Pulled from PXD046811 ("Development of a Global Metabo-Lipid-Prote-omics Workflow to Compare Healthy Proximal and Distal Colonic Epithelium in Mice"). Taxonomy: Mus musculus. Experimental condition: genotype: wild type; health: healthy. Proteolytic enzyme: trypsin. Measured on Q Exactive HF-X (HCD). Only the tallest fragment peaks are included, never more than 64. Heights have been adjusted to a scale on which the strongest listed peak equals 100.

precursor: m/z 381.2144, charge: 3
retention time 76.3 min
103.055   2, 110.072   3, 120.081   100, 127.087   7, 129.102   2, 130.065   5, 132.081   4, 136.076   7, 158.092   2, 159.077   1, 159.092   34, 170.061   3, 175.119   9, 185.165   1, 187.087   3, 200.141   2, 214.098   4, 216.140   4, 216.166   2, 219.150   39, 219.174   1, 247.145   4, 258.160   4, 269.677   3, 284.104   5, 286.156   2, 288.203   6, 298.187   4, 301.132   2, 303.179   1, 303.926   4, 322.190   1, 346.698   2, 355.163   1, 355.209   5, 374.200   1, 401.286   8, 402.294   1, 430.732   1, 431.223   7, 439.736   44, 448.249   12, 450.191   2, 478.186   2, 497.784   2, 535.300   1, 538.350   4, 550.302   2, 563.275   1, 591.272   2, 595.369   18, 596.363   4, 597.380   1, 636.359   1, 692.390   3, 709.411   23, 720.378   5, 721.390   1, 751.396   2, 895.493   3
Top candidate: FVWNGHLLR
Probability correct: 99%
Calculated monoisotopic mass: 1140.6192 Da
Error: +1.9 ppm
Matched intensity: 77%
Bond coverage: 8 of 8
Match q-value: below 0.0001
Source protein: Phosphatidylinositol-3-phosphatase SAC1 (Sacm1l, Q9EP69)
Residues: 166-174
Marked peaks:
| m/z | ion |
|---|---|
| 175.119 | y1 |
| 288.203 | y2 |
| 401.286 | y3 |
| 538.350 | y4 |
| 269.677 | y4(2+) |
| 595.369 | y5 |
| 298.187 | y5(2+) |
| 709.411 | y6 |
| 355.209 | y6(2+) |
| 895.493 | y7 |
| 448.249 | y7(2+) |
| 497.784 | y8(2+) |
| 247.145 | b2 |
| 158.092 | y1-NH3 |
| 692.390 | y6-NH3 |
| 346.698 | y6-NH3(2+) |
| 439.736 | y7-NH3(2+) |
| 219.150 | a2 |
| 258.160 | internal VW-CO |
| 286.156 | internal VW |
| 301.132 | internal WN |
| 110.072 | imm H |
| 120.081 | imm F |
| 159.092 | imm W |